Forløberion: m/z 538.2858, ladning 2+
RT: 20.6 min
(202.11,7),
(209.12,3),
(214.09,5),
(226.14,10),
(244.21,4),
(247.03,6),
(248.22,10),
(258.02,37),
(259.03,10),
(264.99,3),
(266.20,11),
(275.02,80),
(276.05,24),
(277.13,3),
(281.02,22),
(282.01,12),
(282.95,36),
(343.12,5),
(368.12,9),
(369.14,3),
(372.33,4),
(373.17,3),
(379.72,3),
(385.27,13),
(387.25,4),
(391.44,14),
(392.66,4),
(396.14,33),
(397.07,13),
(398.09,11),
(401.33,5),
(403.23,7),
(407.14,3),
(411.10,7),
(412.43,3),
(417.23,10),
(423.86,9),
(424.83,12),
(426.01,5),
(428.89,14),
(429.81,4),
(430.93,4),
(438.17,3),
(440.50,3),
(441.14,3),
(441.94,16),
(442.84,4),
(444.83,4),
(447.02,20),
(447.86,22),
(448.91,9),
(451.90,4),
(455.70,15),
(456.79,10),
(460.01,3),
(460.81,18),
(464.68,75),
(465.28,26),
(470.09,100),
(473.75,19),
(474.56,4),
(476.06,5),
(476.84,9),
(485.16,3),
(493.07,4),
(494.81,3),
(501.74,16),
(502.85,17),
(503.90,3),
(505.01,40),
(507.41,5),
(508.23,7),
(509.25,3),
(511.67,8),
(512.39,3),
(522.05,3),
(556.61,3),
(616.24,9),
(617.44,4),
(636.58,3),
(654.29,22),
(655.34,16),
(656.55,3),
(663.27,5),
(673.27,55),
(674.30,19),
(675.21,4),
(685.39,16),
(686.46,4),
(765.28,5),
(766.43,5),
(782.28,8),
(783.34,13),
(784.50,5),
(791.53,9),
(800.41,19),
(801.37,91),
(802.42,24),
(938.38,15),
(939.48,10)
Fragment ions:
276.05	y2 +KE
616.24	y5 +PKD
673.27	y6 +G
801.37	y7 +K
938.38	y8 +H
470.09	y8++
275.02	b2 +HH
403.23	b3 +K
685.39	b6 +GPK
800.41	b7 +D
464.68	b8++ +K
782.28	b7-H2O
247.03	a2
783.34	b7-NH3 or y7-H2O
617.44	y5 isotope
674.30	y6 isotope
686.46	b6 isotope
802.42	y7 isotope
939.48	y8 isotope
Putative peptide: HHKGPKDKE - 99%
Molecular formula: C46H74N16O14
Calculated monoisotopic mass: 1074.5570 Da
Intensity explained: 43%
Protein's organism: Schizosaccharomyces pombe

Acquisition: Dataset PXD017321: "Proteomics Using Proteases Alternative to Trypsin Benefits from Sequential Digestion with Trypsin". Derived from Schizosaccharomyces pombe OY26. The sample: strain: oy26; material: whole cell lysate; extract: in-gel digest with GluC. Digestion of the proteins employed Glu-C. Acquisition: CID on LTQ Orbitrap Elite. The fragment scans are low resolution (about ±0.5 m/z).